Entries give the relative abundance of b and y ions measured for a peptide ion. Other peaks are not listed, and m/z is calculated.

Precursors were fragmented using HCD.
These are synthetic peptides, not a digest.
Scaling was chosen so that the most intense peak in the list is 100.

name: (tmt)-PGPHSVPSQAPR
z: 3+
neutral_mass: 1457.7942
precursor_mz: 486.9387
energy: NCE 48
peakList:
  172.108: 1  # y3 2+
  175.119: 13  # y1
  272.172: 9  # y2
  309.682: 17  # b4 2+
  343.209: 4  # y3
  353.198: 10  # b5 2+
  384.244: 100  # b2
  471.267: 3  # y4
  481.297: 18  # b3
  558.299: 12  # y5
  618.356: 4  # b4
  655.352: 23  # y6
  705.388: 2  # b5
  754.421: 2  # y7
  841.453: 2  # y8

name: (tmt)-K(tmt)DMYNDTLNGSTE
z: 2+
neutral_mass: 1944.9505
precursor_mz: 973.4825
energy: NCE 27
peakList:
  148.060: 7  # y1
  249.108: 25  # y2
  507.205: 11  # y5
  587.428: 14  # b1
  613.318: 100  # b6 2+
  663.842: 48  # b7 2+
  702.455: 33  # b2
  720.384: 46  # b8 2+
  777.405: 90  # b9 2+
  805.916: 51  # b10 2+
  833.496: 9  # b3
  849.432: 83  # b11 2+
  899.956: 38  # b12 2+
  996.559: 12  # b4
  1326.676: 13  # b7
  1439.760: 12  # b8

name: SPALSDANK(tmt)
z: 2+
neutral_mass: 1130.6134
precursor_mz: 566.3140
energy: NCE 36
peakList:
  185.092: 39  # b2
  256.129: 93  # b3
  369.213: 12  # b4
  376.276: 18  # y1
  490.319: 22  # y2
  561.356: 37  # y3
  676.383: 33  # y4
  763.415: 100  # y5
  876.499: 30  # y6
  947.536: 20  # y7

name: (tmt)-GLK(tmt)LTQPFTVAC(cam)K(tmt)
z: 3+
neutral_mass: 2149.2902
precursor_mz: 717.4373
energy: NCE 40
peakList:
  268.657: 3  # y2 2+
  287.192: 10  # b1
  376.276: 41  # y1
  379.270: 18  # b3 2+
  400.276: 13  # b2
  435.812: 23  # b4 2+
  486.336: 53  # b5 2+
  536.306: 41  # y2
  550.366: 100  # b6 2+
  598.892: 14  # b7 2+
  607.344: 83  # y3
  672.426: 24  # b8 2+
  706.412: 35  # y4
  722.950: 18  # b9 2+
  757.534: 20  # b3
  772.484: 3  # b10 2+
  807.460: 42  # y5
  808.003: 3  # b11 2+
  870.618: 15  # b4
  876.018: 2  # y11 2+
  954.528: 16  # y6
  971.665: 14  # b5
  1051.581: 52  # y7
  1099.724: 26  # b6
  1179.639: 2  # y8
  1280.687: 6  # y9
  1343.845: 3  # b8

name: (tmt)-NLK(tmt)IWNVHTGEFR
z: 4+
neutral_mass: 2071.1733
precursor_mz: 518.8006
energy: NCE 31
peakList:
  175.119: 9  # y1
  322.187: 26  # y2
  344.213: 2  # b1
  373.683: 19  # y6 2+
  407.781: 14  # b3 2+
  423.217: 4  # y7 2+
  451.230: 2  # y3
  464.323: 34  # b4 2+
  488.634: 14  # b8 3+
  508.251: 23  # y4
  522.317: 12  # b9 3+
  541.324: 2  # b10 3+
  557.363: 18  # b5 2+
  584.338: 15  # b11 3+
  609.299: 67  # y5
  614.384: 100  # b6 2+
  633.361: 6  # b12 3+
  663.919: 74  # b7 2+
  732.448: 2  # b8 2+
  746.358: 28  # y6
  845.426: 3  # y7
  959.469: 3  # y8

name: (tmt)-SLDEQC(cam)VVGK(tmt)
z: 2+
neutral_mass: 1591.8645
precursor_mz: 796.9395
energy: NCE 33
peakList:
  317.202: 30  # b1
  376.276: 32  # y1
  430.286: 23  # b2
  433.297: 88  # y2
  532.366: 50  # y3
  545.313: 100  # b3
  631.434: 24  # y4
  674.356: 32  # b4
  791.465: 34  # y5
  802.414: 25  # b5
  919.523: 21  # y6
  962.445: 34  # b6
  1048.566: 42  # y7
  1061.513: 31  # b7
  1160.582: 32  # b8
  1163.593: 18  # y8
  1217.603: 8  # b9
  1276.677: 9  # y9

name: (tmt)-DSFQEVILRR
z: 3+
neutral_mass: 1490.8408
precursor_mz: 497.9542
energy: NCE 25
peakList:
  175.119: 54  # y1
  222.656: 5  # y3 2+
  279.198: 8  # y4 2+
  328.732: 92  # y5 2+
  331.220: 6  # y2
  345.197: 13  # b1
  432.229: 13  # b2
  444.304: 19  # y3
  557.388: 26  # y4
  574.333: 40  # y9 2+
  579.298: 38  # b3
  659.372: 100  # b9 2+
  707.356: 32  # b4
  785.499: 8  # y6
  836.399: 81  # b5
  935.467: 19  # b6
  1048.551: 7  # b7

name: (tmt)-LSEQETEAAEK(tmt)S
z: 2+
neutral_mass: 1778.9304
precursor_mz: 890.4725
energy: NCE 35
peakList:
  343.254: 100  # b1
  430.286: 49  # b2
  463.308: 90  # y2
  559.329: 76  # b3
  592.350: 43  # y3
  663.387: 50  # y4
  687.387: 47  # b4
  734.425: 74  # y5
  816.430: 73  # b5
  837.951: 53  # b11 2+
  863.467: 28  # y6
  917.478: 32  # b6
  964.515: 52  # y7
  1046.520: 62  # b7
  1093.557: 23  # y8
  1117.557: 45  # b8
  1188.595: 29  # b9
  1221.616: 25  # y9
  1317.637: 33  # b10
  1350.659: 21  # y10
  1437.691: 38  # y11

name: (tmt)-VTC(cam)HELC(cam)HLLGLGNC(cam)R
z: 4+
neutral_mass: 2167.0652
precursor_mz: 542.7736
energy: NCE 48
peakList:
  175.119: 16  # y1
  329.239: 18  # b1
  335.150: 5  # y2
  364.192: 47  # b4 2+
  428.713: 100  # b5 2+
  430.286: 19  # b2
  449.193: 2  # y3
  485.255: 22  # b6 2+
  506.214: 17  # y4
  520.277: 3  # y9 2+
  565.270: 6  # b7 2+
  590.317: 30  # b3
  619.298: 5  # y5
  633.800: 2  # b8 2+
  676.320: 28  # y6
  727.376: 10  # b4
  789.404: 14  # y7
  856.418: 10  # b5
  902.488: 2  # y8
  969.503: 4  # b6
  1039.547: 2  # y9
  1129.533: 2  # b7

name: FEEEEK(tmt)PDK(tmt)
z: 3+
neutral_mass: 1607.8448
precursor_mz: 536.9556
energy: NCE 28
peakList:
  277.118: 39  # b2
  294.681: 18  # y3 2+
  376.276: 15  # y1
  406.161: 11  # b3
  473.310: 31  # y4 2+
  491.303: 4  # y2
  511.256: 30  # b6 2+
  535.203: 4  # b4
  559.782: 1  # b7 2+
  588.355: 100  # y3
  602.353: 25  # y6 2+
  664.246: 2  # b5
  666.874: 75  # y7 2+
  731.396: 17  # y8 2+
  1021.504: 3  # b6

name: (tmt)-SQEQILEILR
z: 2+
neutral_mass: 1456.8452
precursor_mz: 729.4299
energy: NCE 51
peakList:
  175.119: 83  # y1
  288.203: 11  # y2
  317.202: 33  # b1
  401.287: 16  # y3
  445.261: 45  # b2
  530.330: 5  # y4
  574.303: 75  # b3
  643.414: 4  # y5
  702.362: 100  # b4
  756.498: 2  # y6
  815.446: 27  # b5
  884.556: 3  # y7
  928.530: 6  # b6
  1057.573: 2  # b7

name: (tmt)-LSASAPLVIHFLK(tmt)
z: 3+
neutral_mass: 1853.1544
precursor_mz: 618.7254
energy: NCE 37
peakList:
  343.254: 6  # b1
  376.276: 39  # y1
  387.247: 45  # y4 2+
  430.286: 4  # b2
  443.789: 6  # y5 2+
  489.360: 72  # y2
  493.323: 2  # y6 2+
  501.323: 6  # b3
  588.355: 18  # b4
  598.392: 3  # y8 2+
  609.874: 11  # b10 2+
  636.428: 100  # y3
  659.393: 90  # b5
  683.408: 4  # b11 2+
  739.950: 1  # b12 2+
  756.445: 7  # b6
  773.487: 55  # y4
  869.529: 64  # b7
  886.571: 17  # y5
  968.598: 46  # b8
  985.640: 4  # y6
  1081.682: 26  # b9
  1098.724: 1  # y7
  1195.776: 3  # y8

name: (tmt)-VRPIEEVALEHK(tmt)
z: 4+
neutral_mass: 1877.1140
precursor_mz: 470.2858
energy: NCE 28
peakList:
  243.174: 6  # b2 2+
  257.171: 100  # y2 2+
  321.692: 12  # y3 2+
  376.276: 58  # y1
  378.234: 5  # y4 2+
  412.763: 4  # b5 2+
  413.753: 3  # y5 2+
  465.268: 2  # y10 3+
  477.285: 15  # b6 2+
  485.340: 1  # b2
  501.622: 25  # b11 3+
  513.335: 41  # y2
  526.819: 22  # b7 2+
  527.808: 6  # y7 2+
  562.337: 75  # b8 2+
  592.330: 4  # y8 2+
  618.879: 39  # b9 2+
  642.377: 7  # y3
  683.401: 47  # b10 2+
  697.398: 1  # y10 2+
  1123.667: 3  # b8